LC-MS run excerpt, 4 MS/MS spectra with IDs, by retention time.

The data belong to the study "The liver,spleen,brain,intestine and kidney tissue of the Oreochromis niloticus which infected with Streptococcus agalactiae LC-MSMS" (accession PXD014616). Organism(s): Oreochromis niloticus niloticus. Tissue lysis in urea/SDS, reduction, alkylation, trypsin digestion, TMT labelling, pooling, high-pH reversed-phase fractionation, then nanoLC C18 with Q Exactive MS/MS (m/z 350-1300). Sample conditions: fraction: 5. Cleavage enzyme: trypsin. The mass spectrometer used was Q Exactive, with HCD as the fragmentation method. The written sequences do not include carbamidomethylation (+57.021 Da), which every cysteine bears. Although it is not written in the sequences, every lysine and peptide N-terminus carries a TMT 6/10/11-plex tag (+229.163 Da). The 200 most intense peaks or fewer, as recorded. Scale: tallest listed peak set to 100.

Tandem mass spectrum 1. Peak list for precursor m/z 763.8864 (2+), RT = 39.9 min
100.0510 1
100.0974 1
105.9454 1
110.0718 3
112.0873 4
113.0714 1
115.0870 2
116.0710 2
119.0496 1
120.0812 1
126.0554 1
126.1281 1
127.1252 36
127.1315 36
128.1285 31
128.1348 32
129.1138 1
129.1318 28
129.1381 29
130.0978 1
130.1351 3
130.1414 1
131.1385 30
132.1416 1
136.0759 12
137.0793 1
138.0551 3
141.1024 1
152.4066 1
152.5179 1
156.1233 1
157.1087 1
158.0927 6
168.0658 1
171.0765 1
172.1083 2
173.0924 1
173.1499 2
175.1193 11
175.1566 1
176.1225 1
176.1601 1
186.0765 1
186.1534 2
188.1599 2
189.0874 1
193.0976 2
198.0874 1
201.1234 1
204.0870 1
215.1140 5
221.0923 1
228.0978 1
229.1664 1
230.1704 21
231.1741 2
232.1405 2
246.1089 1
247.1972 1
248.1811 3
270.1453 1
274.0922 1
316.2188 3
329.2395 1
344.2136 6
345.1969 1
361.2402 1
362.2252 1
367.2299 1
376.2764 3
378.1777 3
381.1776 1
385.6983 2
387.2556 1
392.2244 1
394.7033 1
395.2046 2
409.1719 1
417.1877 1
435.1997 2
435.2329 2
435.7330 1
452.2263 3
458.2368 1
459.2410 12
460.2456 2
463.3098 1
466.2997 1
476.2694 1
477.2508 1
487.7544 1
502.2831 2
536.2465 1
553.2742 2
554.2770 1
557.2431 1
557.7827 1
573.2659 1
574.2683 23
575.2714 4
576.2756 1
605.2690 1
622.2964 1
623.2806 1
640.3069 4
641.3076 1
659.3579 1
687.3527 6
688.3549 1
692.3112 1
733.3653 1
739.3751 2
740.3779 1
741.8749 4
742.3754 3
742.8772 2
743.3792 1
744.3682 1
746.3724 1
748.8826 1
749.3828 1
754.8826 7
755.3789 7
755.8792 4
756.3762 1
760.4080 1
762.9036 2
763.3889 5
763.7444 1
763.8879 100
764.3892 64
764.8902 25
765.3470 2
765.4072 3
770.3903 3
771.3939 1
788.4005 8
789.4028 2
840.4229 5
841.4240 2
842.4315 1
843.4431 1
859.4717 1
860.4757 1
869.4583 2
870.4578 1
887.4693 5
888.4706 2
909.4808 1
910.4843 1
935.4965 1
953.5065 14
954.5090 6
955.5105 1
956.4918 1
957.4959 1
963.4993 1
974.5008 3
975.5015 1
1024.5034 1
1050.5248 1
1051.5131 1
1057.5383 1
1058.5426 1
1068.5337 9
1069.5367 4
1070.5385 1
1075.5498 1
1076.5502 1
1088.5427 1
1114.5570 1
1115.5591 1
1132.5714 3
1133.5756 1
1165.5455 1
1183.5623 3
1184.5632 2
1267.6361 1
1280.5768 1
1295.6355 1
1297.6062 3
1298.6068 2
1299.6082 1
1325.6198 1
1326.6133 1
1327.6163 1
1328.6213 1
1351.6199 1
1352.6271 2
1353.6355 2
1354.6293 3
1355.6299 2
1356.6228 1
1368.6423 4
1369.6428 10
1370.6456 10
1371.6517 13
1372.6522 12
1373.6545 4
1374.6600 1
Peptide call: NDDITVSTGYGR
Estimated confidence: 0.99
Alternative assignments: -
Labelled peaks: 175.1193 y1 +R | 232.1405 y2 +G | 395.2046 y3 +Y | 452.2263 y4 +G | 553.2742 y5 +T | 640.3069 y6 +S | 739.3751 y7 +V | 840.4229 y8 +T | 953.5065 y9 +I | 1068.5337 y10 +D | 1183.5623 y11 +D | 344.2136 b1 +N | 459.2410 b2 +D | 574.2683 b3 +D | 687.3527 b4 +I | 788.4005 b5 +T | 887.4693 b6 +V | 974.5008 b7 +S | 1075.5498 b8 +T | 1132.5714 b9 +G | 1295.6355 b10 +Y | 157.1087 y1-H2O | 158.0927 y1-NH3 | 215.1140 y2-NH3 | 378.1777 y3-NH3 | 435.1997 y4-NH3 | 536.2465 y5-NH3 | 622.2964 y6-H2O | 623.2806 y6-NH3 | 935.4965 y9-H2O | 1050.5248 y10-H2O | 1051.5131 y10-NH3 | 1165.5455 y11-H2O | 557.2431 b3-NH3 | 770.3903 b5-H2O | 869.4583 b6-H2O | 956.4918 b7-H2O | 1057.5383 b8-H2O | 1114.5570 b9-H2O | 316.2188 a1 | 659.3579 a4 | 760.4080 a5 | 859.4717 a6 | 1267.6361 a10 | 754.8826 precursor-H2O^2 | 755.3789 precursor-NH3^2 | 763.8879 precursor^2 | 171.0765 internal-ST-H2O | 189.0874 internal-ST | 193.0976 internal-GY-CO | 201.1234 internal-TV | 221.0923 internal-GY | 228.0978 internal-STG-H2O | 246.1089 internal-STG | 409.1719 internal-STGY | 112.0873 imm(R-NH3) | 129.1138 imm(R) | 136.0759 imm(Y) | 230.1704 cleaved tag | 126.1281 reporter | 127.1252 reporter | 127.1315 reporter | 128.1285 reporter | 128.1348 reporter | 129.1318 reporter | 129.1381 reporter | 130.1351 reporter | 130.1414 reporter | 131.1385 reporter | 132.1416 reporter M+1 | 137.0793 imm(Y) M+1 | 176.1225 y1 M+1 | 231.1741 cleaved tag M+1 | 460.2456 b2 M+1 | 554.2770 y5 M+1 | 575.2714 b3 M+1 | 576.2756 b3 M+2 | 641.3076 y6 M+1 | 688.3549 b4 M+1 | 740.3779 y7 M+1 | 755.8792 precursor-NH3^2 M+1 | 756.3762 precursor-NH3^2 M+2 | 764.3892 precursor^2 M+1 | 764.8902 precursor^2 M+2 | 771.3939 b5-H2O M+1 | 789.4028 b5 M+1 | 841.4240 y8 M+1 | 842.4315 y8 M+2 | 860.4757 a6 M+1 | 870.4578 b6-H2O M+1 | 888.4706 b6 M+1 | 954.5090 y9 M+1 | 955.5105 y9 M+2 | 957.4959 b7-H2O M+1 | 975.5015 b7 M+1 | 1058.5426 b8-H2O M+1 | 1069.5367 y10 M+1 | 1070.5385 y10 M+2 | 1076.5502 b8 M+1 | 1115.5591 b9-H2O M+1 | 1133.5756 b9 M+1 | 1184.5632 y11 M+1

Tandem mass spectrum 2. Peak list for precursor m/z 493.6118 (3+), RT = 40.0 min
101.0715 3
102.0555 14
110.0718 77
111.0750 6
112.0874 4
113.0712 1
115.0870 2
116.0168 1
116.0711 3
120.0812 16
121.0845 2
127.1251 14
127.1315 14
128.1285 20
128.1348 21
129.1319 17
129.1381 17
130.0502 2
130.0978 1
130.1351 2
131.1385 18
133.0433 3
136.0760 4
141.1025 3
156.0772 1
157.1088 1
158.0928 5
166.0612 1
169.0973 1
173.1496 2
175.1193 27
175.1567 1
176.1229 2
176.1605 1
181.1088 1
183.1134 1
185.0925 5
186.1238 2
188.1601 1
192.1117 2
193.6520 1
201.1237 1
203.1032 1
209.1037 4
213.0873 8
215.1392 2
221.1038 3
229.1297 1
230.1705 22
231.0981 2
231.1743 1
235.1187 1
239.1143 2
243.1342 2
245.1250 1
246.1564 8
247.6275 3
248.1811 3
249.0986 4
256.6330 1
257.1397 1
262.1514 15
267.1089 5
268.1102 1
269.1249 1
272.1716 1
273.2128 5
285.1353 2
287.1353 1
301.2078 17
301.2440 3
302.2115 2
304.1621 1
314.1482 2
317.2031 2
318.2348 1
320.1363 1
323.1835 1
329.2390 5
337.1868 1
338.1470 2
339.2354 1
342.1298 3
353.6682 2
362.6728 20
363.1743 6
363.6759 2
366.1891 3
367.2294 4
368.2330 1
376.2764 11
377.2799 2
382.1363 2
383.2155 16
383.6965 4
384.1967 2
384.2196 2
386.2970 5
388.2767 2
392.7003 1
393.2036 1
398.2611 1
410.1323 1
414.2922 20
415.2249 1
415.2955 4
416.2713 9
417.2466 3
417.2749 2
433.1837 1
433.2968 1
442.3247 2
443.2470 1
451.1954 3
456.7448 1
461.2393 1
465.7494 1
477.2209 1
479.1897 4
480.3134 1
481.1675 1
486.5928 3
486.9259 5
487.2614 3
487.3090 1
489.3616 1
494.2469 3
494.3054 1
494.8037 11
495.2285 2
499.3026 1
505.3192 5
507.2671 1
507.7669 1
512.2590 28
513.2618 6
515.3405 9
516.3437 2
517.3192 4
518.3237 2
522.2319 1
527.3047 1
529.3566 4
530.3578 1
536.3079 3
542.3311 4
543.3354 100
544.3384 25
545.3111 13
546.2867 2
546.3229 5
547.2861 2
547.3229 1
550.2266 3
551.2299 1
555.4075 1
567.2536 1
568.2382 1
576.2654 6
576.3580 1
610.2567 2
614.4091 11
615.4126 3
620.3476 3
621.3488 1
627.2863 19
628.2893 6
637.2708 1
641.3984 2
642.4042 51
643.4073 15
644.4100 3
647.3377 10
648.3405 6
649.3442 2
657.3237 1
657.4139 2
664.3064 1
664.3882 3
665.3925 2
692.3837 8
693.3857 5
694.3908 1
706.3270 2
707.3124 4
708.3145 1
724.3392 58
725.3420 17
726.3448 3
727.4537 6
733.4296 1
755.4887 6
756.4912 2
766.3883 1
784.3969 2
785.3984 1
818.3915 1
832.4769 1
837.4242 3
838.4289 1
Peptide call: AIEVLPDEHAR
Estimated confidence: 0.99
Alternative assignments: -
Labelled peaks: 175.1193 y1 +R | 246.1564 y2 +A | 383.2155 y3 +H | 192.1117 y3^2 | 512.2590 y4 +E | 256.6330 y4^2 | 627.2863 y5 +D | 314.1482 y5^2 | 724.3392 y6 +P | 362.6728 y6^2 | 837.4242 y7 +L | 301.2078 b1 +A | 414.2922 b2 +I | 543.3354 b3 +E | 642.4042 b4 +V | 755.4887 b5 +L | 157.1088 y1-H2O | 158.0928 y1-NH3 | 229.1297 y2-NH3 | 366.1891 y3-NH3 | 494.2469 y4-H2O | 495.2285 y4-NH3 | 247.6275 y4-H2O^2 | 610.2567 y5-NH3 | 706.3270 y6-H2O | 707.3124 y6-NH3 | 353.6682 y6-H2O^2 | 273.2128 a1 | 386.2970 a2 | 515.3405 a3 | 614.4091 a4 | 181.1088 internal-HA-CO | 185.0925 internal-PD-CO | 209.1037 internal-HA | 213.0873 internal-PD | 215.1392 internal-IE-CO | 239.1143 internal-EH-CO | 243.1342 internal-IE | 249.0986 internal-EH-H2O | 267.1089 internal-EH | 320.1363 internal-EHA-H2O | 338.1470 internal-EHA | 342.1298 internal-PDE | 382.1363 internal-DEH | 479.1897 internal-PDEH | 550.2266 internal-PDEHA | 102.0555 imm(E) | 110.0718 imm(H) | 112.0874 imm(R-NH3) | 230.1705 cleaved tag | 127.1251 reporter | 127.1315 reporter | 128.1285 reporter | 128.1348 reporter | 129.1319 reporter | 129.1381 reporter | 130.1351 reporter | 131.1385 reporter | 111.0750 imm(H) M+1 | 176.1229 y1 M+1 | 231.1743 cleaved tag M+1 | 268.1102 internal-EH M+1 | 302.2115 b1 M+1 | 363.1743 y6^2 M+1 | 363.6759 y6^2 M+2 | 384.2196 y3 M+1 | 415.2955 b2 M+1 | 513.2618 y4 M+1 | 516.3437 a3 M+1 | 544.3384 b3 M+1 | 551.2299 internal-PDEHA M+1 | 615.4126 a4 M+1 | 628.2893 y5 M+1 | 643.4073 b4 M+1 | 644.4100 b4 M+2 | 708.3145 y6-NH3 M+1 | 725.3420 y6 M+1 | 726.3448 y6 M+2 | 756.4912 b5 M+1 | 838.4289 y7 M+1

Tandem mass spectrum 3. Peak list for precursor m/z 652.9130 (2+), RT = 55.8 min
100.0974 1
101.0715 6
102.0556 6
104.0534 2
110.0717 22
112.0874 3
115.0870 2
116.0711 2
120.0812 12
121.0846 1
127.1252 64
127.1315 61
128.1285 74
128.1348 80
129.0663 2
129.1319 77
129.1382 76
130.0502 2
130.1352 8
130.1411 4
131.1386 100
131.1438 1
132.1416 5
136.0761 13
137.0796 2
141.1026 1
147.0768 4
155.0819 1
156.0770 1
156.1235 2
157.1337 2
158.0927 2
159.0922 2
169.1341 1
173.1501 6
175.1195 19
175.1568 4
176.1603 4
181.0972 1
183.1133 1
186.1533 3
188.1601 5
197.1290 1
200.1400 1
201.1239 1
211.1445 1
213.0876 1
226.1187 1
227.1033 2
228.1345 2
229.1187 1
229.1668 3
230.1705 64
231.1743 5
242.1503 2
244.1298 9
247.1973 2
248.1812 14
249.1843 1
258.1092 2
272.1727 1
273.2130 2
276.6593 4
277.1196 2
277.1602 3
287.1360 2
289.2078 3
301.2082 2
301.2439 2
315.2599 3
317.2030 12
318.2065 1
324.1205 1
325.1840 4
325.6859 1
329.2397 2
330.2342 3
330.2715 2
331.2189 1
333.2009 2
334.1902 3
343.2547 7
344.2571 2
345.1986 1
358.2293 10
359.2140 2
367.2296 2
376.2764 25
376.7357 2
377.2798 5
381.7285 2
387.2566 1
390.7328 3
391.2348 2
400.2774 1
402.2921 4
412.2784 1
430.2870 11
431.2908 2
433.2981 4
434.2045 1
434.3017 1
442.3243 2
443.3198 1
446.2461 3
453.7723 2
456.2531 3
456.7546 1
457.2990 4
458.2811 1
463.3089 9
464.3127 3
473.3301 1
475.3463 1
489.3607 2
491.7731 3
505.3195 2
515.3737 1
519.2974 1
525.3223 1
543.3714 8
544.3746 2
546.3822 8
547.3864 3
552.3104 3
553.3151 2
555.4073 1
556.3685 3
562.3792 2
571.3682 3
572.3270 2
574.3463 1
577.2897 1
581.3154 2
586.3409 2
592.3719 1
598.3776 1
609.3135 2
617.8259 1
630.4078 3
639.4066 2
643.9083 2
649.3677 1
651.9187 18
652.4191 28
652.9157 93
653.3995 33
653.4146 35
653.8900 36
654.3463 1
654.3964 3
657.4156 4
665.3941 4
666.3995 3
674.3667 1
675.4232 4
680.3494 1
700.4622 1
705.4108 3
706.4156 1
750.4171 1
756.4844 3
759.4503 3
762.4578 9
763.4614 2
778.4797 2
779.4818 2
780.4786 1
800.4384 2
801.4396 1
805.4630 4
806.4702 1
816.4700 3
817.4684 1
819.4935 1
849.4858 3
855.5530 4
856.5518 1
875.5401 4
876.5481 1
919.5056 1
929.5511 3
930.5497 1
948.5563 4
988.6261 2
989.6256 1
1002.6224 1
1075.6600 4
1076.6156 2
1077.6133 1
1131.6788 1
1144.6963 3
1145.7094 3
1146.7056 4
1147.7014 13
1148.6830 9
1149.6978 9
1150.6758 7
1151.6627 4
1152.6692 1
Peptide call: SLLSEGLK
Estimated confidence: 0.99
Alternative assignments: -
Labelled peaks: 376.2764 y1 +K | 489.3607 y2 +L | 546.3822 y3 +G | 675.4232 y4 +E | 762.4578 y5 +S | 381.7285 y5^2 | 875.5401 y6 +L | 988.6261 y7 +L | 317.2030 b1 +S | 430.2870 b2 +L | 543.3714 b3 +L | 630.4078 b4 +S | 759.4503 b5 +E | 816.4700 b6 +G | 929.5511 b7 +L | 657.4156 y4-H2O | 412.2784 b2-H2O | 289.2078 a1 | 402.2921 a2 | 515.3737 a3 | 643.9083 precursor-H2O^2 | 652.9157 precursor^2 | 102.0556 imm(E) | 230.1705 cleaved tag | 127.1252 reporter | 127.1315 reporter | 128.1285 reporter | 128.1348 reporter | 129.1319 reporter | 129.1382 reporter | 130.1352 reporter | 130.1411 reporter | 131.1386 reporter | 131.1438 reporter | 132.1416 reporter M+1 | 231.1743 cleaved tag M+1 | 318.2065 b1 M+1 | 377.2798 y1 M+1 | 431.2908 b2 M+1 | 544.3746 b3 M+1 | 547.3864 y3 M+1 | 653.4146 precursor^2 M+1 | 763.4614 y5 M+1 | 817.4684 b6 M+1 | 876.5481 y6 M+1 | 930.5497 b7 M+1 | 989.6256 y7 M+1

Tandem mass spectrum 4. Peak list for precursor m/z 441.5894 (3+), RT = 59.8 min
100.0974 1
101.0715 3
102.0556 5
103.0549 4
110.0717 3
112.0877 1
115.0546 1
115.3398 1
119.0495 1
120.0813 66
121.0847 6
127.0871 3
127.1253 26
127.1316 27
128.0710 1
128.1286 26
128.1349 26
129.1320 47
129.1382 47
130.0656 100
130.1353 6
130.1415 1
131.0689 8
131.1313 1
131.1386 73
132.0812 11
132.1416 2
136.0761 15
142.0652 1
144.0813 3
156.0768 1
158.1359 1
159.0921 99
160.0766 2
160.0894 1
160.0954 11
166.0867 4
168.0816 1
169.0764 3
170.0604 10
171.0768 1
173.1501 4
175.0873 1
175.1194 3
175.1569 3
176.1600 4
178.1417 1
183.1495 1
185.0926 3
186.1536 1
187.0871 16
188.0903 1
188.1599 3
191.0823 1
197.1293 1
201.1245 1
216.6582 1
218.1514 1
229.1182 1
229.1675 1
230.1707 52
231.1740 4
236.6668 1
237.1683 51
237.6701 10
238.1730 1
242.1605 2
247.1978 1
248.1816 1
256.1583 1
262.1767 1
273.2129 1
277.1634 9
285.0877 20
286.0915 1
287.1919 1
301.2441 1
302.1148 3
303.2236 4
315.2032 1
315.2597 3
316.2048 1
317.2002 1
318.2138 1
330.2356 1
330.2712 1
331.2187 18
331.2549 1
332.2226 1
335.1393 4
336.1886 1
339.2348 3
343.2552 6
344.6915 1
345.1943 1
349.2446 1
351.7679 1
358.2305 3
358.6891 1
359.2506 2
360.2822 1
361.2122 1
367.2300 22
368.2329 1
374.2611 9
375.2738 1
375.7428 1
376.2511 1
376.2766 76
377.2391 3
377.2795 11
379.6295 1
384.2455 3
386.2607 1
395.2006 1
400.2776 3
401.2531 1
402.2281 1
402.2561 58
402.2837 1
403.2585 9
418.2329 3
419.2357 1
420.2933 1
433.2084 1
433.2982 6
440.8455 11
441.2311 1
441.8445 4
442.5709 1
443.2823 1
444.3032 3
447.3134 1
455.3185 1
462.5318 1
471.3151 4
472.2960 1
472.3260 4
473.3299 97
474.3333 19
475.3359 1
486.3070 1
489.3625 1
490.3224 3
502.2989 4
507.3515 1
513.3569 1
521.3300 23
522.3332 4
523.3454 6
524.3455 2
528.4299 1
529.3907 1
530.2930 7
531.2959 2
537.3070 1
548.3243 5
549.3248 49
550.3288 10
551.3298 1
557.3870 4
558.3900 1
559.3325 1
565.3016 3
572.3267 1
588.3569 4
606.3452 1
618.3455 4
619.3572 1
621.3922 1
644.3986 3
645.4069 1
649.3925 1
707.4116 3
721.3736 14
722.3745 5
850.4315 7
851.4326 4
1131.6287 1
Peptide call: TAFWDPK
Estimated confidence: 0.90
Alternative assignments: -
Labelled peaks: 376.2766 y1 +K | 473.3299 y2 +P | 237.1683 y2^2 | 588.3569 y3 +D | 331.2187 b1 +T | 402.2561 b2 +A | 549.3248 b3 +F | 850.4315 b5 +WD | 359.2506 y1-NH3 | 455.3185 y2-H2O | 384.2455 b2-H2O | 303.2236 a1 | 374.2611 a2 | 521.3300 a3 | 302.1148 internal-WD | 120.0813 imm(F) | 159.0921 imm(W) | 230.1707 cleaved tag | 127.1253 reporter | 127.1316 reporter | 128.1286 reporter | 128.1349 reporter | 129.1320 reporter | 129.1382 reporter | 130.1353 reporter | 130.1415 reporter | 131.1313 reporter | 131.1386 reporter | 121.0847 imm(F) M+1 | 132.1416 reporter M+1 | 160.0954 imm(W) M+1 | 231.1740 cleaved tag M+1 | 237.6701 y2^2 M+1 | 238.1730 y2^2 M+2 | 332.2226 b1 M+1 | 377.2795 y1 M+1 | 403.2585 b2 M+1 | 474.3333 y2 M+1 | 475.3359 y2 M+2 | 522.3332 a3 M+1 | 550.3288 b3 M+1 | 551.3298 b3 M+2 | 851.4326 b5 M+1